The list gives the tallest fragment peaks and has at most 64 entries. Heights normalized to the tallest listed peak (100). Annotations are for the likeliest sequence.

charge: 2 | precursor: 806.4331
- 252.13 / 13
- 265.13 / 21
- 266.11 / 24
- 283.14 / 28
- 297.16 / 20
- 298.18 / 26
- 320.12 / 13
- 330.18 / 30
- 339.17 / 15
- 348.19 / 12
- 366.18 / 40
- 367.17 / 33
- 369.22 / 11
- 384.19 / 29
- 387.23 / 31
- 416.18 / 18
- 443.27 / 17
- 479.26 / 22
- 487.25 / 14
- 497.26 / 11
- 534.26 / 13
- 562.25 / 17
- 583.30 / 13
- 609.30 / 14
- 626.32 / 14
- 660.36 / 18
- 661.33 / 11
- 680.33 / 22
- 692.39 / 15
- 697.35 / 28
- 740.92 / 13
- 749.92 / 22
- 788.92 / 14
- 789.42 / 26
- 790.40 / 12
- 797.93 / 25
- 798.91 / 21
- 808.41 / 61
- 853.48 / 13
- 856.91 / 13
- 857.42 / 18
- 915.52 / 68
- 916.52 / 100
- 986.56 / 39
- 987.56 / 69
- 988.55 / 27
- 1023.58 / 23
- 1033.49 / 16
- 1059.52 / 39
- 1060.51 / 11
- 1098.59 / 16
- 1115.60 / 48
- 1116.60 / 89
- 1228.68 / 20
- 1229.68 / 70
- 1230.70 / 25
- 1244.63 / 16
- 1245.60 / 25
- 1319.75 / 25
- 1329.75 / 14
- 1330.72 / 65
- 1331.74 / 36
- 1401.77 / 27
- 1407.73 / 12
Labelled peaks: [(915.52, "y9"), (986.56, "y10 +A"), (1115.60, "y11 +E"), (1228.68, "y12 +L"), (1329.75, "y13 +T"), (283.14, "b3 +NPA"), (384.19, "b4 +T"), (626.32, "b6 +LE"), (697.35, "b7 +A"), (1098.59, "y11-17"), (740.92, "y15-17^2"), (265.13, "b3-18"), (266.11, "b3-17"), (366.18, "b4-18"), (479.26, "b5-18"), (609.30, "b6-17"), (680.33, "b7-17"), (797.93, "prec-17^2")]
Possible peptides:
1) NPATLEAPEVLTASAK | probable, 90%
Modifications: none
Theoretical neutral mass: 1610.8516 Da
Precursor mass error: +0.1 ppm
Explained intensity: 28%
Protein match: PhoH-like protein (MXAN_4738, Q1D373)
Taxon: Myxococcus xanthus
Measured neutral mass: 1610.852 Da
Residues the ladder does not order: N1-A3, P8-K16

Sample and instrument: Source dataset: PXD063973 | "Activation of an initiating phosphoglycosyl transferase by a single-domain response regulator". Organism of origin: Myxococcus xanthus DK 1622. Experimental condition: strain: DK1622 background; material: cells. Protein cleavage by trypsin. MS2 spectra: HCD, acquired on Orbitrap Exploris 480.